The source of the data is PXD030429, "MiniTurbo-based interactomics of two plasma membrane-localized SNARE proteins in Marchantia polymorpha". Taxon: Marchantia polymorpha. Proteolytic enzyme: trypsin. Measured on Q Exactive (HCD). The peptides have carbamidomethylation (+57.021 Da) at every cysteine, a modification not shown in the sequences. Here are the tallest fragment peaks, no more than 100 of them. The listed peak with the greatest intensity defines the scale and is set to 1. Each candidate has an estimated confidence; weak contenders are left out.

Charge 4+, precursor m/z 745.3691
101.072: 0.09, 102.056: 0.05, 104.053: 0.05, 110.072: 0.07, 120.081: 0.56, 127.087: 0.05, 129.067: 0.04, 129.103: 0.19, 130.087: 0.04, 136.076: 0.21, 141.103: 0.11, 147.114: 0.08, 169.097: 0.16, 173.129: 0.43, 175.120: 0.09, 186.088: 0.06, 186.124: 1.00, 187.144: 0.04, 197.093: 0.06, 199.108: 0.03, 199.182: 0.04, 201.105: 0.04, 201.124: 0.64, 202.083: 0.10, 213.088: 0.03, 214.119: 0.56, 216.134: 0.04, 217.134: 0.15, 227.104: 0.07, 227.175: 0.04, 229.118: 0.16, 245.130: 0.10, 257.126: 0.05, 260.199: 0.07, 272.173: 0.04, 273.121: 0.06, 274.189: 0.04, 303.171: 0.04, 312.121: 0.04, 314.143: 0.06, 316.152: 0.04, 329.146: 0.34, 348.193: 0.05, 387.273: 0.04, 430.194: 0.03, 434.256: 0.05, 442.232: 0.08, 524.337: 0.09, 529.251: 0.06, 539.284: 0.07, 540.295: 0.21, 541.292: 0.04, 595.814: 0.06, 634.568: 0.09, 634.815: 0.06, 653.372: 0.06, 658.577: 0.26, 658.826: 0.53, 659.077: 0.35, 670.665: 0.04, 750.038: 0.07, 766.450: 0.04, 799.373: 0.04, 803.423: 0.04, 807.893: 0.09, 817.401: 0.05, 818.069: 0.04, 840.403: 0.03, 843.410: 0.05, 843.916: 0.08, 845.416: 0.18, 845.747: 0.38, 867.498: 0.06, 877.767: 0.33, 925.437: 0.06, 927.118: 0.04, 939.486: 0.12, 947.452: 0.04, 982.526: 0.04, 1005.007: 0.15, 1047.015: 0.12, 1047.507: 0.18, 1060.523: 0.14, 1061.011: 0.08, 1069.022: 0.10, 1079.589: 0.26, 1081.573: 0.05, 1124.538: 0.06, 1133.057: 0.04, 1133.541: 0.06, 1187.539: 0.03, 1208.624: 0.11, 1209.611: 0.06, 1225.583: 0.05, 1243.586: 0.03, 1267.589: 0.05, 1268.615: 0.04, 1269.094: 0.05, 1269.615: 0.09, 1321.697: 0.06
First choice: NVDLSGGAQQMSANHFIEPDTLEHLVR [very high]
Modified residues: none
Elemental formula: C127H200N38O43S
Bonds covered: 20 of 26
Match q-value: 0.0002
Protein's organism: Marchantia polymorpha
Marked peaks: 186.12 (a2+) | 201.12 (int. LS) | 120.08 (imm F) | 214.12 (b2+) | 173.13 (int. LS-CO) | 329.15 (b3+) | 1079.59 (y9+) | 540.30 (y9++) | 229.12 (int. DL) | 1005.01 (y17++) | 1060.52 (y18-NH3++) | 939.49 (y16++) | 1208.62 (y10+) | 202.08 (int. SGG) | 1069.02 (y18++) | 524.34 (y4+) | 101.07 (imm Q) | 175.12 (y1+) | 442.23 (b4+) | 110.07 (imm H) | 227.10 (int. EP) | 595.81 (y10-H2O++) | 273.12 (int. SAN) | 197.09 (b2-NH3+) | 653.37 (y5+) | 186.09 (int. AN) | 529.25 (b5+) | 1124.54 (y19-NH3++) | 1321.70 (y11+) | 867.50 (y7+) | 434.26 (y7++) | 102.06 (imm E) | 1269.09 (y23++) | 104.05 (imm M) | 817.40 (y22+++) | 257.13 (int. QQ) | 1225.58 (y22++) | 316.15 (int. DLS) | 129.07 (int. GA) | 387.27 (y3+) | 766.45 (y6+) | 803.42 (y13++) | 274.19 (y2+) | 1133.06 (y19++) | 312.12 (b3-NH3+) | 982.53 (y8+) | 213.09 (int. PD) | 199.11 (int. EP-CO)